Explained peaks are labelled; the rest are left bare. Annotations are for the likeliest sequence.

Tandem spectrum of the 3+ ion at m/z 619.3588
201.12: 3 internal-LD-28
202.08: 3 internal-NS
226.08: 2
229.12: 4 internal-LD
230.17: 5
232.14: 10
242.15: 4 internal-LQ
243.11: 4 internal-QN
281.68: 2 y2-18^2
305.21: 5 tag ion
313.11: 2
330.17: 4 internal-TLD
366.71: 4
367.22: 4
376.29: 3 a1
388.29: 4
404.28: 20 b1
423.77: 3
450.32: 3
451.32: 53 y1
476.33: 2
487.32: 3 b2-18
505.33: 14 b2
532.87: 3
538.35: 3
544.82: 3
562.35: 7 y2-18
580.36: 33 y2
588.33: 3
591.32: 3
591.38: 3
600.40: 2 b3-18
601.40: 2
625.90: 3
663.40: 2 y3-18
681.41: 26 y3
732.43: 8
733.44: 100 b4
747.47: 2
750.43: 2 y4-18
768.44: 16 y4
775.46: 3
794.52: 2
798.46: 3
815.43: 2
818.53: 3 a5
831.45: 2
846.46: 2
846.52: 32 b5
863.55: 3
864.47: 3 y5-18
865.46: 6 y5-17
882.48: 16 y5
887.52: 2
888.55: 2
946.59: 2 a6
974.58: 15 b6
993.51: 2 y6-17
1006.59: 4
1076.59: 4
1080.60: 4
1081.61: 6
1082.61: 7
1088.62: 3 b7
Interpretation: [TMTpro]-VTLDLQNSTEK[TMTpro]
Confidence in the match: very high, 99%
Formula: C68[13C]14H140N16[15N]4O27; Calculated mass: 1855.0548 Da; Mass error: -0.1 ppm; Explained intensity: 77%; Bonds covered: 9 of 10; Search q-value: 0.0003; From protein: Huntingtin (HTT, P42858); Protein positions: 1252-1262; Taxon: Homo sapiens; Measured neutral mass: 1855.055 Da; Order not shown by the fragments: L3-D4

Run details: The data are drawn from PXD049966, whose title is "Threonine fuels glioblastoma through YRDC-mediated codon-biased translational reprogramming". Species: Homo sapiens. Sample conditions: strain: GSC456; material: glioblastoma stem cells; health: glioblastoma; fraction: 04. Protein cleavage by trypsin. MS2 spectra: HCD, acquired on Orbitrap Fusion Lumos.